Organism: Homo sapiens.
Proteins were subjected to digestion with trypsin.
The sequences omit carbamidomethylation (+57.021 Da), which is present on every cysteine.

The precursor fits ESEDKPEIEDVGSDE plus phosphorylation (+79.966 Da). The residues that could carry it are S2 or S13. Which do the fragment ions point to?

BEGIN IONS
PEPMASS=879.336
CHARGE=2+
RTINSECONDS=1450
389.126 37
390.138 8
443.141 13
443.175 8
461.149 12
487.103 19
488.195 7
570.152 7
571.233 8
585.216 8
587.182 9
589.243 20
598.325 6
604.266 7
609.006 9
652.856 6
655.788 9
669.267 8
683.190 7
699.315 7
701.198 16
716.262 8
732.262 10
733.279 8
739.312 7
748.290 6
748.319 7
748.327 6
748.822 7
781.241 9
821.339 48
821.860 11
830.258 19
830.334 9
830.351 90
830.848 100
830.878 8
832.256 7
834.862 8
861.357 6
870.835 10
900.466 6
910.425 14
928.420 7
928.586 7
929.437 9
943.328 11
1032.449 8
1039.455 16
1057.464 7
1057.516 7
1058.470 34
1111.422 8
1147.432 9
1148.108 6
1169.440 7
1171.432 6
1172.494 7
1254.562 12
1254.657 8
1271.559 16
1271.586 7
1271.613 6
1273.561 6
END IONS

The site turns out to be S13: ESEDKPEIEDVGS(ph)DE. The modification must be on S13, not on S2, to fit y4 at 487.103, b5 at 589.243 and y6 at 701.198.

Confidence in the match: 0.99
Fragment annotation: 830.848 is parent-H3PO4^2+ iso1; 830.351 is parent-H3PO4^2+; 389.126 is y4-H3PO4; 589.243 is b5; 487.103 is y4; 701.198 is y6; 1039.455 is b9-H2O; 1271.559 is b11; 910.425 is b8-H2O; 443.141 is b4-H2O; 461.149 is b4; 943.328 is y8; 732.262 is y7-H3PO4; 655.788 is b12-H2O^2+; 669.267 is b6-NH3; 571.233 is b5-H2O; 1172.494 is b10; 488.195 is y5-H3PO4; 683.190 is y6-H2O; 699.315 is b13-H3PO4^2+; 928.420 is b8; 1057.464 is b9; 748.290 is b13^2+